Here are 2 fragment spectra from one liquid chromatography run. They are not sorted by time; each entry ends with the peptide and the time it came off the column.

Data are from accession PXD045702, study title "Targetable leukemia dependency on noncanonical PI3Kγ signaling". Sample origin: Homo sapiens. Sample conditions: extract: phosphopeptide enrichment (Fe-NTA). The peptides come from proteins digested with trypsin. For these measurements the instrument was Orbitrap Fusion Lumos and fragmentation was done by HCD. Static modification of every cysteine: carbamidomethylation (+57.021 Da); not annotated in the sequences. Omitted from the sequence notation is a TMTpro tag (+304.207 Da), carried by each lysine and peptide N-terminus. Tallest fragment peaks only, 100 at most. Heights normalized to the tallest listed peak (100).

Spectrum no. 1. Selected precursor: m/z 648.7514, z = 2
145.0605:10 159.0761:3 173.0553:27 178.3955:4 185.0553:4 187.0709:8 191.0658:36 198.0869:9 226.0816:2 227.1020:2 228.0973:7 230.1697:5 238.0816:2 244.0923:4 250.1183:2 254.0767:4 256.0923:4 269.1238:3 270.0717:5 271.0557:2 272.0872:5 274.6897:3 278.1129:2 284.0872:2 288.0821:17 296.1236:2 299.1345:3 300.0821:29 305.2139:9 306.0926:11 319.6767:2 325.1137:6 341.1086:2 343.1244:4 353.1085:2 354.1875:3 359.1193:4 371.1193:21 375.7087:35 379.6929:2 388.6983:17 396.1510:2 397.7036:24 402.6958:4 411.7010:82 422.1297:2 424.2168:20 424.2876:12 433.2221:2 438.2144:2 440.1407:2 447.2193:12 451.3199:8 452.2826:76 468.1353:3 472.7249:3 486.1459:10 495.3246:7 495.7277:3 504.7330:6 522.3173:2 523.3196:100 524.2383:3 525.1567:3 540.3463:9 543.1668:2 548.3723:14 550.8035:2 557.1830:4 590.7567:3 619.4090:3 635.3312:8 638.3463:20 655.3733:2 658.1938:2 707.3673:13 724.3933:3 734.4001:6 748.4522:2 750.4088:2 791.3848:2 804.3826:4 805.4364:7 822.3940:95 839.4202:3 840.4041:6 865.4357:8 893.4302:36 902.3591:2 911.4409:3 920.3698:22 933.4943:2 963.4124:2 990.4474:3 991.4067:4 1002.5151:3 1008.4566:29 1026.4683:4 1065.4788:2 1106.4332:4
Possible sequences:
#1 FADS(+79.97)DADGD - 0.99
Explained peaks:
159.08  int(AD-CO)
173.06  y2-H2O
187.07  int(AD)
191.07  y2
244.09  int(ADG)
288.08  y3-H2O
305.21  cleaved tag
306.09  y3
359.12  y4-H2O
424.29  a1
452.28  b1
495.32  a2
523.32  b2
638.35  b3
707.37  b4-H3PO4
822.39  b5-H3PO4
893.43  b6-H3PO4
902.36  b5-H2O
920.37  b5
963.41  a6
991.41  b6
1008.46  b7-H3PO4
1065.48  b8-H3PO4
1106.43  b7
Recorded at 22.3 min

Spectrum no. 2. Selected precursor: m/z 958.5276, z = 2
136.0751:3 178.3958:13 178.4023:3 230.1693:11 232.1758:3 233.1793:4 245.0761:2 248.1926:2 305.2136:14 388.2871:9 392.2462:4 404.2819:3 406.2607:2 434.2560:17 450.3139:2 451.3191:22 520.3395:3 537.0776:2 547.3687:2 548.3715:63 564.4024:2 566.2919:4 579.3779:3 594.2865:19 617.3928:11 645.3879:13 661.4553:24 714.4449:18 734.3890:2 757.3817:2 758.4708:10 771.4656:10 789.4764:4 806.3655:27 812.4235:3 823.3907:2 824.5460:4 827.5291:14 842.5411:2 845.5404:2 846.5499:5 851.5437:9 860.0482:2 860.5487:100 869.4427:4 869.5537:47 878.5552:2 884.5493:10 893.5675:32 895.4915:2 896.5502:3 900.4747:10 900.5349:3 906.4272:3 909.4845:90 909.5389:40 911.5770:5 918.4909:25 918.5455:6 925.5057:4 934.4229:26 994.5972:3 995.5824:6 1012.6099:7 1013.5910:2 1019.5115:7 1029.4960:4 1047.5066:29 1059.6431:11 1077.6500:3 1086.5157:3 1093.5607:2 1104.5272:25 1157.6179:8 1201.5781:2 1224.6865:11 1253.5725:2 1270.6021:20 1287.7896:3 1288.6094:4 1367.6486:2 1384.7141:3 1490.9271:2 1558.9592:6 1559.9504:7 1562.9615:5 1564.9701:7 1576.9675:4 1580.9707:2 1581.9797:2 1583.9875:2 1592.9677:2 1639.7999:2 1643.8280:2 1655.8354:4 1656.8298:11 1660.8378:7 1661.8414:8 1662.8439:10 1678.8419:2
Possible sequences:
#1 SKS(+79.97)PS(+79.97)PLK - 0.99
Explained peaks:
305.21  cleaved tag
392.25  b1
451.32  y1
564.40  y2
661.46  y3
824.55  b2
827.53  y5-H3PO4
893.57  b3-H3PO4
909.54  precursor-H3PO4²⁺
925.51  y5
1157.62  b5-H3PO4
Recorded at 31.7 min